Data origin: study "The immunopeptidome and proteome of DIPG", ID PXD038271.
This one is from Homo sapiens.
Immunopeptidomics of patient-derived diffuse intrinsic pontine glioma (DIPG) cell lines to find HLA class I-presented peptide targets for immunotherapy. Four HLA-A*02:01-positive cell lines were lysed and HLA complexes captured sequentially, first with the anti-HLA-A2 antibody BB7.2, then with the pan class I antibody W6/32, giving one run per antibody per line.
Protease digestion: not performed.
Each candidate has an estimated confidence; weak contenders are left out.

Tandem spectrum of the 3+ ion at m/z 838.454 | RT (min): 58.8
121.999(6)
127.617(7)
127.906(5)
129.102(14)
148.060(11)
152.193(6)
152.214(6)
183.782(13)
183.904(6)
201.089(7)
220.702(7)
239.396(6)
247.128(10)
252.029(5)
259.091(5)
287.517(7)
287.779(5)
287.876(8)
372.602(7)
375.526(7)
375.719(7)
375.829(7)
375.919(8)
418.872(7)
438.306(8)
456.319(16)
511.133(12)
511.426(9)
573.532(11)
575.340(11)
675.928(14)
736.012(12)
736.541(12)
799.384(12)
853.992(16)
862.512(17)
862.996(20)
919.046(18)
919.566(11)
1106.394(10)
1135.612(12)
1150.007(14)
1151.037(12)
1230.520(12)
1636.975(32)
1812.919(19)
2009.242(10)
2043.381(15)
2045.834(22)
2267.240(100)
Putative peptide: LTKLPTISQRIVSAQSLAEDDVE
Match confidence: 90%
Runners-up: nothing close
Modifications: none
Theoretical neutral mass: 2512.3384 Da
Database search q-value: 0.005
Species: Homo sapiens
Observed mass: 2512.340 Da
Residues the ladder does not order: L1-L4, P5-V12, S13-Q15, A18-D21
Peak labels: y_1 at 148.060 | y_2 at 247.128 | b_4-H2O at 438.306 | b_4 at 456.319 | b_12++ at 675.928 | b_16-NH3++ at 853.992 | b_16++ at 862.512 | b_17++ at 919.046 | b_15 at 1636.975 | b_21 at 2267.240